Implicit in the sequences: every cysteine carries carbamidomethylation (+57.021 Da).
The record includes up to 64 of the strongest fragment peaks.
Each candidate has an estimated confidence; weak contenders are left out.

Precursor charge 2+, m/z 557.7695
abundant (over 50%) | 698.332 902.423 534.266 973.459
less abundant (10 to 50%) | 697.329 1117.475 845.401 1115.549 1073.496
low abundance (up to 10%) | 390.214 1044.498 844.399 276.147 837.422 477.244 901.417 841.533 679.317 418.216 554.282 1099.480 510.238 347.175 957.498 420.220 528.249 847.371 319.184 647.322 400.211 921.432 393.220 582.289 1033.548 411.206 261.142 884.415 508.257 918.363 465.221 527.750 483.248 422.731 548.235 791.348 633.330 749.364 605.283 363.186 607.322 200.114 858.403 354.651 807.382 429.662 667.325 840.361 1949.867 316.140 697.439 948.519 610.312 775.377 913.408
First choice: AAAGFYGGGSTR (confidence 99%)
Mods: none | Chemical formula: C48H71N15O16 | Theoretical neutral mass: 1113.5203 Da | Share of listed intensity explained: 23% | Backbone bonds with an ion: 6 of 11 | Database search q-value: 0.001 | Residues whose order the peaks leave open: G9-R12
Annotation: AAGF internal = 347.175, y4 = 420.220, y5 = 477.244, y6 = 534.266, y7-H2O = 679.317, y7 = 697.329, y8 = 844.399, y9 = 901.417

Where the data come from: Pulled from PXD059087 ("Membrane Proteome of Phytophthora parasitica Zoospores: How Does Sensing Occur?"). The sample analysed here came from Phytophthora nicotianae. Proteolytic enzyme: trypsin. The measurements were made on timsTOF Pro.